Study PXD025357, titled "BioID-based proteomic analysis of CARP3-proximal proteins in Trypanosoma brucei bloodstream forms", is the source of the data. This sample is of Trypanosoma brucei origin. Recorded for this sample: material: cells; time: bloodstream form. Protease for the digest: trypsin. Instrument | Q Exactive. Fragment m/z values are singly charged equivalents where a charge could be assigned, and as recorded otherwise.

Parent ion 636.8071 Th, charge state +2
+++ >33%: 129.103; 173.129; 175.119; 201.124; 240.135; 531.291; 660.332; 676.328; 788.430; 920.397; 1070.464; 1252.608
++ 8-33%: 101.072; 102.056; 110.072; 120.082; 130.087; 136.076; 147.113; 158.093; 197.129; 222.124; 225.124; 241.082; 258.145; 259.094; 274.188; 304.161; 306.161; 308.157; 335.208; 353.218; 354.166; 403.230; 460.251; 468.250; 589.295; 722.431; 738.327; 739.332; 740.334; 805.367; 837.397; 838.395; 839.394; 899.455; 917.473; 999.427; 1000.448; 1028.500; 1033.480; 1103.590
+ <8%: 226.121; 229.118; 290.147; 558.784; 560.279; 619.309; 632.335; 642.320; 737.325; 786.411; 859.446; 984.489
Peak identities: 101.072: imm Q, 102.056: imm E, 158.093: y1-NH3, 175.119: y1, 222.124: b2-H2O, 240.135: b2, 274.188: y2, 335.208: b3-H2O, 353.218: b3, 403.230: y3, 460.251: y4, 468.250: b4, 589.295: y5, 676.328: y6, 805.367: y7, 920.397: y8, 999.427: b9, 1033.480: y9
What it could be:
1) (-17.03)-QKLDESEGEVR [99%]
Mods: cyclisation to pyroglutamate on the N-terminus
Precursor error: +0.2 ppm
Matched intensity: 32%
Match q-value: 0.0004
Organism: Trypanosoma brucei
Neutral mass: 1271.600 Da